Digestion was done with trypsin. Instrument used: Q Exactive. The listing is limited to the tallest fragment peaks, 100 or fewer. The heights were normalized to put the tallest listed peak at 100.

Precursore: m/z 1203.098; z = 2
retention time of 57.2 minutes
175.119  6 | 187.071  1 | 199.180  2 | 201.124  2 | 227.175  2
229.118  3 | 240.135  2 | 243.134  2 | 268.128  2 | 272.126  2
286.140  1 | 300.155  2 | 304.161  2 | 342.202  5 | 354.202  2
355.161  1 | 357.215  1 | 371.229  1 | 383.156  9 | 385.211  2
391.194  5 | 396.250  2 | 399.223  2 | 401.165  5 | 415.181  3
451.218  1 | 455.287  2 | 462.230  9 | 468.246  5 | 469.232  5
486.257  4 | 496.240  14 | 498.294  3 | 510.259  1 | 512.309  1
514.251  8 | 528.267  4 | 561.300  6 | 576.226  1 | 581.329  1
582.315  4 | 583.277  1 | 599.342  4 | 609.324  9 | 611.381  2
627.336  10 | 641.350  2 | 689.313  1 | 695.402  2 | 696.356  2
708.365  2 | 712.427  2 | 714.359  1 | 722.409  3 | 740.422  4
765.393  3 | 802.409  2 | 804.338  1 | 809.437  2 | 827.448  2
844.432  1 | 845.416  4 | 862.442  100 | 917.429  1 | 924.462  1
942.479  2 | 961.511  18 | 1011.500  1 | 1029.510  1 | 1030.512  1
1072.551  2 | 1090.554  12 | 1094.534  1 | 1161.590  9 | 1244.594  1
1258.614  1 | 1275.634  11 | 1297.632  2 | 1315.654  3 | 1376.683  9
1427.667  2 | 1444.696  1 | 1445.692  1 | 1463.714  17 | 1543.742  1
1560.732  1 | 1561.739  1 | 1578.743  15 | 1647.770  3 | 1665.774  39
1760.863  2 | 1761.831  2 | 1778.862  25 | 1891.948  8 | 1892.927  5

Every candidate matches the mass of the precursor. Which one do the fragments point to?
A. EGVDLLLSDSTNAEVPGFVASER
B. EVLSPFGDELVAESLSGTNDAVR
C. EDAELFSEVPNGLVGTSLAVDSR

A; EGVDLLLSDSTNAEVPGFVASER. Matched b and y fragment ions: 29 for A, 4 for B and 2 for C.

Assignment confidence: 99%
Assignments:
mz,ion
862.442,y8
1665.774,y16
1778.862,y17
961.511,y9
1463.714,y14
1578.743,y15
496.240,b5-H2O
1090.554,y10
1275.634,y12
627.336,b6
1376.683,y13
462.230,y4
383.156,b4-H2O
1161.590,y11
609.324,b6-H2O
1891.948,y18
514.251,b5
561.300,y5
175.119,y1
401.165,b4
342.202,internal DLL
391.194,y3
599.342,a6
740.422,b7
845.416,y8-NH3
486.257,a5
1647.770,y16-H2O
229.118,internal DL
722.409,b7-H2O
765.393,y7
1761.831,y17-NH3
712.427,a7
1297.632,b13-H2O
300.155,internal AEV
827.448,b8
227.175,internal LL
942.479,b9
201.124,internal LS
272.126,internal GVD
385.211,internal GVDL
809.437,b8-H2O
268.128,b3-H2O
708.365,y6
199.180,internal LL-CO
304.161,y2
1427.667,b14-NH3
455.287,internal DLLL
1072.551,y10-H2O
844.432,y8-H2O
1445.692,y14-H2O
1543.742,b15
1030.512,b10 13C
1011.500,b10-H2O
1561.739,y15-H2O 13C
187.071,b2
924.462,b9-H2O
1258.614,y12-NH3
1029.510,b10
1244.594,b12
286.140,b3
1560.732,y15-H2O